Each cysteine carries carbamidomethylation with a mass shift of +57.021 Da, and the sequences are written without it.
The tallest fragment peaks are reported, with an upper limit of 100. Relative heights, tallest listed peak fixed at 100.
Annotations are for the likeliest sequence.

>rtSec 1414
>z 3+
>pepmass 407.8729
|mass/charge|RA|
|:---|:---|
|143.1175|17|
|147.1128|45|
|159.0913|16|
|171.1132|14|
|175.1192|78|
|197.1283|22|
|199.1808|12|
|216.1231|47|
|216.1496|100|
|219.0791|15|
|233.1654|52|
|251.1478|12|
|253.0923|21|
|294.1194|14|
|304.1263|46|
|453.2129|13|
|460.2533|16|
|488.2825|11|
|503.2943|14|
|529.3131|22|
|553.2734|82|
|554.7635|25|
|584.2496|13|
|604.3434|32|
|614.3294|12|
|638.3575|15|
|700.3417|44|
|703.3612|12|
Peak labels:
143.1175 → a2+
171.1132 → b2+
175.1192 → y1+
453.2129 → y3+
554.7635 → y9++
584.2496 → y4+
638.3575 → b6+
Putative peptide: IGRPVDMYDR
Confidence: secure, 99%
Modified residues: none | Monoisotopic mass: 1220.5972 Da | Error: -0.3 ppm | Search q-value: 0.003 | From protein: YLP motif-containing protein 1 (YLPM1, E1BGC5) | Protein positions: 1292-1301 | Species: Bos taurus | Neutral mass: 1220.597 Da | Residues the ladder does not order: R3-D6, Y8-D9

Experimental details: Source organism: Bos taurus. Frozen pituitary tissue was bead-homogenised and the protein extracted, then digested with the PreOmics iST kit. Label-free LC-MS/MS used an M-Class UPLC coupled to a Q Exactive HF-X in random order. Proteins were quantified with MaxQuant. Experimental condition: material: anterior pituitary; time: 21 weeks of age. Digestion: trypsin. The fragments were produced by HCD.